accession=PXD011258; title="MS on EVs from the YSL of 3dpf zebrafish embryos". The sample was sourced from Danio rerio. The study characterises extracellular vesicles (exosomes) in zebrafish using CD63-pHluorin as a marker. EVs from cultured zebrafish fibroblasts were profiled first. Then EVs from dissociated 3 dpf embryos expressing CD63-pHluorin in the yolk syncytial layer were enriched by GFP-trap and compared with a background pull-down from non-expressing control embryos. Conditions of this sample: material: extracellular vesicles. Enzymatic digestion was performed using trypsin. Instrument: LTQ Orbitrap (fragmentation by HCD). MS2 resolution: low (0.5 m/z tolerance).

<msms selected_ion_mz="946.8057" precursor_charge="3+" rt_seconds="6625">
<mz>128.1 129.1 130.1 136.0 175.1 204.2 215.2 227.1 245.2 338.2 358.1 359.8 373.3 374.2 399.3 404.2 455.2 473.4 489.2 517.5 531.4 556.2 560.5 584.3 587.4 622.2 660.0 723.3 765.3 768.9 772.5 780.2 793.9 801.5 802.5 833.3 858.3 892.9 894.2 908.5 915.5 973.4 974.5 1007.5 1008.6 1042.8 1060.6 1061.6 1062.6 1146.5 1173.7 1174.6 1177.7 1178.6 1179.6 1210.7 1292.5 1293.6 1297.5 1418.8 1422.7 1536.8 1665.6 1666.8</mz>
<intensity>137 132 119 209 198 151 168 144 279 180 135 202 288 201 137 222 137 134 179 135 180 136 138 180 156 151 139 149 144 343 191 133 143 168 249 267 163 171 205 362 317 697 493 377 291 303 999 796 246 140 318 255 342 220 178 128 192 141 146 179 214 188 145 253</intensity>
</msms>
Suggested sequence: [Acetyl]-ISLEHTGQVGLDEDEISGDGNLLGSIK [low, 55%]
Peak annotations: 1060.6 [y11+], 1061.6 [y11+ isotope], 973.4 [y10+], 974.5 [y10+ isotope], 1007.5 [b9+], 908.5 [b8+], 768.9 [b14++], 1177.7 [y23++ or b11+], 1173.7 [y12+], 1008.6 [b9+ isotope], 833.3 [b15++], 1174.6 [y12+ isotope], 404.2 [y4+], 1292.5 [b12+], 1536.8 [b14+], 338.2 [b3-H2O+], 215.2 [a2+], 801.5 [y8+], 587.4 [y12++], 622.2 [b5+], 723.3 [b6+], 1293.6 [b12+ isotope], 128.1 [a1+], 517.5 [y5+]